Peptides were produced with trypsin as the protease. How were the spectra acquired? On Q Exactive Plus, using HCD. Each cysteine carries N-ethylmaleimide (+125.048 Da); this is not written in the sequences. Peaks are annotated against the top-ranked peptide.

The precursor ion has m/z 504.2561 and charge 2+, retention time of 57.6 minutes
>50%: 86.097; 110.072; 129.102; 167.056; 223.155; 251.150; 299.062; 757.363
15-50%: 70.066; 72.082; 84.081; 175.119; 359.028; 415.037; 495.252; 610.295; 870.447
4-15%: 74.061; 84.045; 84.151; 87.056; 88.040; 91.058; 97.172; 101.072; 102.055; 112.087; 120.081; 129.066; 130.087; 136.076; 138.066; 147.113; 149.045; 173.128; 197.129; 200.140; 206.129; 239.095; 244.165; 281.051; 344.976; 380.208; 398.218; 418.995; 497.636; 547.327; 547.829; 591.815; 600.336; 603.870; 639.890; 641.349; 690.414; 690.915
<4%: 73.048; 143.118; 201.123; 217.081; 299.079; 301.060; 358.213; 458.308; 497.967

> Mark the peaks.
y1: 175.12
y5: 610.30
y6: 757.36
y7: 870.45
b2: 251.15
b3: 398.22
b3-H2O: 380.21
a2: 223.16
precursor-H2O(2+): 495.25
Imm-Q-NH3: 84.05
Imm-L/I: 86.10
Imm-Q: 101.07
Imm-H: 110.07
Imm-R-NH3: 112.09
Imm-F: 120.08
Imm-Y: 136.08

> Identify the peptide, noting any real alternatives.
HLFSGQYR
Est. probability: 0.95

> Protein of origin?
Kinesin-like protein unc-104 (unc-104, A1ZAJ2), residues 1287 to 1294.

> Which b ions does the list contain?
b2 and b3.

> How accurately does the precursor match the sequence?
theoretical_mz=504.2565; error=-0.8 ppm.